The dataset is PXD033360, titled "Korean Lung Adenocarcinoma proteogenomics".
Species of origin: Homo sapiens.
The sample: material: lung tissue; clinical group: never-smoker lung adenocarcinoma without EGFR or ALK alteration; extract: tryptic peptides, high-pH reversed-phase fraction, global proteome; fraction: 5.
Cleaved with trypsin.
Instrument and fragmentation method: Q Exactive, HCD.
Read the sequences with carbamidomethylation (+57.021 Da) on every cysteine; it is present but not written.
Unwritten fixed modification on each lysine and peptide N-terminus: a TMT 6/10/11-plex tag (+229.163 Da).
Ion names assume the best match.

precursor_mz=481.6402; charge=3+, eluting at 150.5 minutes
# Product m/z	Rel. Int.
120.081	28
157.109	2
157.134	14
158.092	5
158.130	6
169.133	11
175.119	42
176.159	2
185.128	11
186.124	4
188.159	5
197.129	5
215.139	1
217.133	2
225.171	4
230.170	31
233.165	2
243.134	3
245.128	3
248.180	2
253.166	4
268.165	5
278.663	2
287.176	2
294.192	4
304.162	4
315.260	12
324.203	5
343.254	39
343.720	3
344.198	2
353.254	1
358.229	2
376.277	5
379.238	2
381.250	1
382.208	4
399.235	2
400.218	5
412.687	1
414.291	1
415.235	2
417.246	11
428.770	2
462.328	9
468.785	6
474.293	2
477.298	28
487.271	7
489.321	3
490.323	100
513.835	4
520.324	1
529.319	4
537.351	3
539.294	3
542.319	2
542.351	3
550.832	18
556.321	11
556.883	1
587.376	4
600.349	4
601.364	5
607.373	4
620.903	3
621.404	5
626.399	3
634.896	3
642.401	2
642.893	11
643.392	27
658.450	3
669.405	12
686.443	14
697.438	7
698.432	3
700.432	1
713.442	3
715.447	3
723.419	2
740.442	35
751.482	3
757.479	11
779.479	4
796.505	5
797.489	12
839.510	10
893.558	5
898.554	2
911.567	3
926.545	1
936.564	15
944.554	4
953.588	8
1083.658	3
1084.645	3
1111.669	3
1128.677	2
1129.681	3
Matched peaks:
175.119 → y1
304.162 → y2
417.246 → y3
287.176 → y4^2
343.720 → y5^2
379.238 → y6^2
428.770 → y7^2
953.588 → y8
477.298 → y8^2
550.832 → y9^2
343.254 → b1
490.323 → b2
587.376 → b3
686.443 → b4
757.479 → b5
513.835 → b7^2
634.896 → b9^2
157.109 → y1-H2O
158.092 → y1-NH3
399.235 → y3-H2O
400.218 → y3-NH3
556.321 → y4-NH3
278.663 → y4-NH3^2
669.405 → y5-NH3
740.442 → y6-NH3
839.510 → y7-NH3
936.564 → y8-NH3
468.785 → y8-NH3^2
542.319 → y9-NH3^2
315.260 → a1
462.328 → a2
658.450 → a4
157.134 → internal AI-CO
169.133 → internal PV-CO
185.128 → internal AI
197.129 → internal PV
215.139 → internal LE-CO
217.133 → internal FP-CO
243.134 → internal LE
245.128 → internal FP
268.165 → internal PVA
344.198 → internal FPV
381.250 → internal PVAI
415.235 → internal FPVA
537.351 → internal PVAIR
120.081 → immonium F
230.170 → tag ion
Peptide candidates: {"LFPVAIRLER": "99%"}
Modified residues: only the fixed ones | Molecular formula: C65[13C]4H116N17[15N]O15 | Theoretical neutral mass: 1441.8972 Da | Precursor mass error: +1.1 ppm | Explained intensity: 72% | From protein: Cytochrome P450 3A5 (CYP3A5, P20815) | Protein's organism: Homo sapiens | Measured neutral mass: 1441.899 Da